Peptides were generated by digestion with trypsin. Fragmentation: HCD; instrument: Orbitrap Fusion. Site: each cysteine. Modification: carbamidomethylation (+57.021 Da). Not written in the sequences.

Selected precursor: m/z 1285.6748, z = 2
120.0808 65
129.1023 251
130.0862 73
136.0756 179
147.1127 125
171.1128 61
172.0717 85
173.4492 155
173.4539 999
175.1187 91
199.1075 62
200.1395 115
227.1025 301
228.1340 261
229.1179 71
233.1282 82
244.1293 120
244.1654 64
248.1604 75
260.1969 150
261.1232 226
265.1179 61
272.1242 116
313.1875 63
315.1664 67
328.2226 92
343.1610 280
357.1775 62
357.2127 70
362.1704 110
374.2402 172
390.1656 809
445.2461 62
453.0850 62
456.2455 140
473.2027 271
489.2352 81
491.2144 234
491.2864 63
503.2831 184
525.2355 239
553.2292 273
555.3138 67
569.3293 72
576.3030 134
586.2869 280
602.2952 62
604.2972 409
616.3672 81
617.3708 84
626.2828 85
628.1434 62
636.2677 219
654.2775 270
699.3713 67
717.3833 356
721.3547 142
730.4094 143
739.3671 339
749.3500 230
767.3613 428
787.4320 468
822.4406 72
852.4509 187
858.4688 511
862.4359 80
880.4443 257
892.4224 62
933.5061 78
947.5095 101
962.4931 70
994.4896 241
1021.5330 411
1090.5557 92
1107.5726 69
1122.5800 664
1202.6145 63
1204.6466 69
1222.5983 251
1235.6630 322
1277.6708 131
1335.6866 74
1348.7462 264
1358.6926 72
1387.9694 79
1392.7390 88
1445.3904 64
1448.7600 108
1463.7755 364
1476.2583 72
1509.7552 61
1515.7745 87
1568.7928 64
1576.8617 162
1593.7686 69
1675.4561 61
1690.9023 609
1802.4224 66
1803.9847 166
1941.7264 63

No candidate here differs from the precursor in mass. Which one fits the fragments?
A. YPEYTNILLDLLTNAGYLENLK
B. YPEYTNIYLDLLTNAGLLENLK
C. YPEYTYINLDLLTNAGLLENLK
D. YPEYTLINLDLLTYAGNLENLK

D
The b and y ions that match come to 20 for A, 9 for B, 9 for C and 27 for D.

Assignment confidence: high
Identified fragments: y(1) = 147.1127, y(2) = 260.1969, y(3) = 374.2402, y(4) = 503.2831, y(5) = 616.3672, y(6) = 730.4094, y(7) = 787.4320, y(8) = 858.4688, y(9) = 1021.5330, y(10) = 1122.5800, y(11) = 1235.6630, y(12) = 1348.7462, y(13) = 1463.7755, y(14) = 1576.8617, y(15) = 1690.9023, y(16) = 1803.9847, b(2) = 261.1232, b(3) = 390.1656, b(4) = 553.2292, b(5) = 654.2775, b(6) = 767.3613, b(7) = 880.4443, b(8) = 994.4896, b(9) = 1107.5726, b(10) = 1222.5983, b(11) = 1335.6866, b(12) = 1448.7600, y(1)-H2O = 129.1023, y(1)-NH3 = 130.0862, y(3)-NH3 = 357.2127, b(5)-H2O = 636.2677, b(6)-H2O = 749.3500, b(7)-H2O = 862.4359, b(9)-NH3 = 1090.5557, a(2) = 233.1282, a(3) = 362.1704, a(4) = 525.2355, a(5) = 626.2828, a(6) = 739.3671, a(7) = 852.4509, int GN = 172.0717, int PE-CO = 199.1075, int IN-CO = 200.1395, int PE = 227.1025, int IN = 228.1340, int LD = 229.1179, int YT = 265.1179, int TLI = 328.2226, int NLD = 343.1610, int NLE = 357.1775, int INLD = 456.2455, int PEYT = 491.2144, int YTLI = 491.2864, int PEYTL = 604.2972, int PEYTLI = 717.3833, Imm-Y = 136.0756